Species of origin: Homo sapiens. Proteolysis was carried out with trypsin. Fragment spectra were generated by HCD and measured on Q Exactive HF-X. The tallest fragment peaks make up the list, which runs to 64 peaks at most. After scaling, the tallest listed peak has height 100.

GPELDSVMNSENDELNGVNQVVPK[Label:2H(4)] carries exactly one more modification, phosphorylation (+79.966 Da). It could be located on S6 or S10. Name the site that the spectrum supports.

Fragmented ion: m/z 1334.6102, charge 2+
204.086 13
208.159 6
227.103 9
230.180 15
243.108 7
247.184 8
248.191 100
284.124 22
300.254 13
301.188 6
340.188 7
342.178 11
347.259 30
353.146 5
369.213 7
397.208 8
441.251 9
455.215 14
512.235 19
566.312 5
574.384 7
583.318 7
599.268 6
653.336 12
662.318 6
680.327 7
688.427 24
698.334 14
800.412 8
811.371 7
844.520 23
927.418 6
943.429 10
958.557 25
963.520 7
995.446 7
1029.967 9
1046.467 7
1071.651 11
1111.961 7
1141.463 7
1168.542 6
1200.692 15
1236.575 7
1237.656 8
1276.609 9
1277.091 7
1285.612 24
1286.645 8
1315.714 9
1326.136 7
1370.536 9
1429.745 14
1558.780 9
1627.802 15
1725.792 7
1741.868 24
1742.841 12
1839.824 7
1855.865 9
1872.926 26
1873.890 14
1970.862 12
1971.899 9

The modified site is S10, giving GPELDSVMNS[Phospho]ENDELNGVNQVVPK[Label:2H(4)]. Compatible with b7 at 698.334, b9 at 943.429 and y17 at 1970.862: S10. Not compatible: S6.

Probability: 0.99
Peak identities: 248.19 y2; 347.26 y3; 574.38 y5; 688.43 y6; 844.52 y8; 958.56 y9; 1071.65 y10; 1200.69 y11; 1315.71 y12; 1429.75 y13; 1558.78 y14; 1725.79 y15; 1839.82 y16; 1970.86 y17; 284.12 b3; 397.21 b4; 512.24 b5; 599.27 b6; 698.33 b7; 943.43 b9; 230.18 y2-H2O; 1627.80 y15-H3PO4; 1741.87 y16-H3PO4; 1872.93 y17-H3PO4; 680.33 b7-H2O; 811.37 b8-H2O; 1370.54 b13-H3PO4; 369.21 a4; 1285.61 prec-H3PO4 2+; 227.10 int(PE); 243.11 int(NQ); 340.19 int(PEL); 342.18 int(VNQ); 455.22 int(PELD)